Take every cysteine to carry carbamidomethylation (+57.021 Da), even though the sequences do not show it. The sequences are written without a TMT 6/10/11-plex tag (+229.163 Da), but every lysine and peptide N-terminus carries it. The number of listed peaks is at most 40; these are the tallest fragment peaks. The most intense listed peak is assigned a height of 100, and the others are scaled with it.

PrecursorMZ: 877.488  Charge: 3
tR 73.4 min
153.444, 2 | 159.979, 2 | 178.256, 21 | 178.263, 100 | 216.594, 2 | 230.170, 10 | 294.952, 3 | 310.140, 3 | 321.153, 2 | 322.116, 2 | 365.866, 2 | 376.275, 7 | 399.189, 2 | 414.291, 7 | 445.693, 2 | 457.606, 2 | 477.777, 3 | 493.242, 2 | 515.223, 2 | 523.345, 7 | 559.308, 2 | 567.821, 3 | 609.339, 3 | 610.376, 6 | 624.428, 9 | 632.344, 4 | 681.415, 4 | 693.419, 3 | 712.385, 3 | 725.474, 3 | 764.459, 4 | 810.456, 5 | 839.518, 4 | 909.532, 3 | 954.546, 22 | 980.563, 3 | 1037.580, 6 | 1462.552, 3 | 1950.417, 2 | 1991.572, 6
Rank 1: LAPITNDPTEAAAVGAVEASFK
Confidence in the match: 99%
Competing matches: none
Mods: only the fixed ones | Explained intensity: 35% | Bond coverage: 13 of 21 | Observed mass: 2629.442 Da | Order not shown by the fragments: L1-A2, P3-I4, P8-V14
Fragment assignments:
ion	m/z
b7+	954.546
cleaved tag	230.170
b4+	624.428
b2+	414.291
y1+	376.275
y2+	523.345
y8+	1037.580
y3+	610.376
y5+	810.456
y4+	681.415
b6+	839.518
b5+	725.474
y6+	909.532
y7+	980.563
int PTEA	399.189

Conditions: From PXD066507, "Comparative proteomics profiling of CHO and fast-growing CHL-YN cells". The sample is from Cricetulus griseus. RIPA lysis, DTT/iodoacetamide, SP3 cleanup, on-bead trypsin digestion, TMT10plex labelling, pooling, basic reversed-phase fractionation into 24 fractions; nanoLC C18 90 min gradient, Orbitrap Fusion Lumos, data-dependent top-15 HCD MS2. Conditions of this sample: tmt channels: CHO-K1-IgG cells, CHL-YN-IgG cells, lung tissue (triplicates); fraction: 23. Protease: trypsin. Fragmentation by HCD; spectra measured on Orbitrap Fusion Lumos.